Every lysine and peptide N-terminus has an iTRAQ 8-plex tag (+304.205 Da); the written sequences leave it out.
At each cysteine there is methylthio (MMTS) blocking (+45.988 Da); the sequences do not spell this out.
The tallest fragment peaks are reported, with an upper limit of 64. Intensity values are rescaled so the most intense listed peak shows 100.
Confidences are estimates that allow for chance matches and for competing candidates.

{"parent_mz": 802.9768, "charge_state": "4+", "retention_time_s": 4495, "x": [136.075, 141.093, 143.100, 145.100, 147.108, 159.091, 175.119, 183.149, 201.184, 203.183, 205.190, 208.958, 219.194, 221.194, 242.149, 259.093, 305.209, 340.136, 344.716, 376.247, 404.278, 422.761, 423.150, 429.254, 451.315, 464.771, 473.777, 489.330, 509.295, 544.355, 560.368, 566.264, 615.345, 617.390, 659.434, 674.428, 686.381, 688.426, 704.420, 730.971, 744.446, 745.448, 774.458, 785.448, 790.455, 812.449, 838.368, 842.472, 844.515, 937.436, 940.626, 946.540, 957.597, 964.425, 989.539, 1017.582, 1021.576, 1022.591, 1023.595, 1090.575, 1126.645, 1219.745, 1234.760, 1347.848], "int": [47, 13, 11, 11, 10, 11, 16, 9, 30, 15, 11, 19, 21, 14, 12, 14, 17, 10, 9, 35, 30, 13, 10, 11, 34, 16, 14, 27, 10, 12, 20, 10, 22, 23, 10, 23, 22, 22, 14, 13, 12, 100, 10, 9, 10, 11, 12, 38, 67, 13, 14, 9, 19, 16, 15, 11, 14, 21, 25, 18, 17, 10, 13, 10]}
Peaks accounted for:
y1+ +K: 451.32
y3+ +GK: 940.63
y4++ +F: 544.36
y5+ +F: 1234.76
y6+ +L: 1347.85
y6++: 674.43
y7++ +I: 730.97
y14++: 1126.65
b1+ +A: 376.25
b2+ +I: 489.33
b3+ +A: 560.37
b4+ +G: 617.39
b5+ +A: 688.43
b6+ +G: 745.45
b7+ +V: 844.52
b8+ +L: 957.60
QL internal: 242.15
SGYD internal: 423.15
imm Y: 136.08
intact tag: 305.21
Peptide: AIAGAGVLSGYDQLQILFFGKK
Assignment confidence: near certain, 99%
PTMs: only the fixed ones | Formula: C129[13C]21H242N35[15N]3O38 | Error: -0.2 ppm | Share of listed intensity explained: 45% | Bond coverage: 14 of 21 | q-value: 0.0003

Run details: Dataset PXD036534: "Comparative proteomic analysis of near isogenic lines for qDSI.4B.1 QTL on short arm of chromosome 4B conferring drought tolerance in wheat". Origin (species): Triticum aestivum. Flag leaf protein extracted in SDS buffer, chloroform/methanol precipitated, trypsin digested, reduced/alkylated (TCEP/MMTS), iTRAQ 8-plex labelled and pooled; high-pH C18 fractionation into 12 fractions; nanoLC C18 on Q Exactive HF, data-dependent MS/MS. Recorded for this sample: strain: near-isogenic line pair qDSI.4B.1-8; material: flag leaf; time: 7 days after anthesis; fraction: 8. The protein sample was treated with trypsin for digestion. Data acquired on Q Exactive HF.